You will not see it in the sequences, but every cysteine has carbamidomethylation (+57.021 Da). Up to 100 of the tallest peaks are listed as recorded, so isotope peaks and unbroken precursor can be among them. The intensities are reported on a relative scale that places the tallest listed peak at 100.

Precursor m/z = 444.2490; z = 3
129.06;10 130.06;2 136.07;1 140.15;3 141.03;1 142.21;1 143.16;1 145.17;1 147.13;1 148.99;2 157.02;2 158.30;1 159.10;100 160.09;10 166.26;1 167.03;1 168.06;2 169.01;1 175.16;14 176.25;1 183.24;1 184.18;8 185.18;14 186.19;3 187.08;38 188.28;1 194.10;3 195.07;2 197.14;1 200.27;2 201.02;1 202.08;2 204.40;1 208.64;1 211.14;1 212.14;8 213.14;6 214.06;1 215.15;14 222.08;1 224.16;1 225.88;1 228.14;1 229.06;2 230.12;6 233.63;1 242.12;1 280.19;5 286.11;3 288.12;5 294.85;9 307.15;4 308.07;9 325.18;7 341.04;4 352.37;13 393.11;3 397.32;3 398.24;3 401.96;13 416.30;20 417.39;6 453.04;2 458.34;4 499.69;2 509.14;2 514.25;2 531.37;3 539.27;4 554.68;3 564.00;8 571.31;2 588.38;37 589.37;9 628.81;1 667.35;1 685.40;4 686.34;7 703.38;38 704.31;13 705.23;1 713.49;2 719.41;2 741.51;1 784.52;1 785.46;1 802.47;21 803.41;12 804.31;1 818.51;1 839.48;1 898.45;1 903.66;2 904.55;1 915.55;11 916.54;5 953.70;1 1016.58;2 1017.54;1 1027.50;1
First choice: SVQTLVDGDKLR, probability 99%
Mods: none
Backbone bonds with an ion: 9 of 11
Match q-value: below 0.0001
Source protein: Triosephosphate isomerase (tpiA, A0QWW4)
Protein positions: 52-63
Neutral mass: 1329.725 Da
Peak labels: 159.10 is a2 | 175.16 is y1 | 187.08 is b2 | 288.12 is y2 | 294.85 is y5++ | 352.37 is y6++ | 401.96 is y7++ | 416.30 is y3 | 417.39 is y3 iso1 | 531.37 is y4 | 588.38 is y5 | 589.37 is y5 iso1 | 685.40 is y6-H2O | 686.34 is y6-NH3 | 703.38 is y6 | 704.31 is y6 iso1 | 802.47 is y7 | 803.41 is y7 iso1 | 915.55 is y8 or b9 | 1016.58 is y9 | 1017.54 is y9 iso1

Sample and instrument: Origin (species): Mycolicibacterium smegmatis. Experimental condition: material: whole cells; medium: Middlebrook 7H9; time: mid-exponential phase (OD600 0.8); genotype: nagA deletion mutant. Enzyme: trypsin. Acquisition was done on Orbitrap Fusion. Fragments were measured at unit resolution, so match them within 0.5 m/z.